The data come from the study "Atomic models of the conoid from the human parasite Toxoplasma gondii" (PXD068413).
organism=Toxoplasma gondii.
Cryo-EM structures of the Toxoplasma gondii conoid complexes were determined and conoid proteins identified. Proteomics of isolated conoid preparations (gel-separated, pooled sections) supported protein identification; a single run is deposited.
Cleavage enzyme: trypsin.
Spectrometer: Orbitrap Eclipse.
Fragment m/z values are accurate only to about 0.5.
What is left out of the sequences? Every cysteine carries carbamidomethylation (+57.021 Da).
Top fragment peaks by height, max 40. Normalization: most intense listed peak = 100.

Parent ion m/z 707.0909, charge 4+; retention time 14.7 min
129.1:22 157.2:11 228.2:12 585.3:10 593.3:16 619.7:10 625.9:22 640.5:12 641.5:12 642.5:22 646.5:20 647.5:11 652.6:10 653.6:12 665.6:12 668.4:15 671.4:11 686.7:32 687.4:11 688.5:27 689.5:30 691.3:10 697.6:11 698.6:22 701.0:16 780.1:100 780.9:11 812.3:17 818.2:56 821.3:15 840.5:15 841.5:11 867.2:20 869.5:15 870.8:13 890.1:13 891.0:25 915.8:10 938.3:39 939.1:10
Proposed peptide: GVAM(+15.99)NPVEHPHGGGNHQHIGHPSTVSR
Confidence in the match: 0.90
Mods: oxidation on M4; Calculated mass: 2824.3324 Da; Error: +0.7 ppm; Bonds covered: 8 of 26; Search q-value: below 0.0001; Protein match: Ribosomal protein RPL8 (RPL8, A0A125YV57); Position in protein: 201-227; Taxon: Toxoplasma gondii
Fragment assignments: {"y6": 646.5, "y8 +GH": 840.5, "y16++": 821.3, "y18++ +PH": 938.3, "y18+++": 625.9, "y22+++": 780.1, "y23+++ +N": 818.2, "b2 +GV": 157.2, "b3 +A": 228.2, "b7-NH3": 668.4, "b13-H2O++": 641.5, "a2": 129.1, "b11++ or y17+++": 593.3, "y6 iso1": 647.5}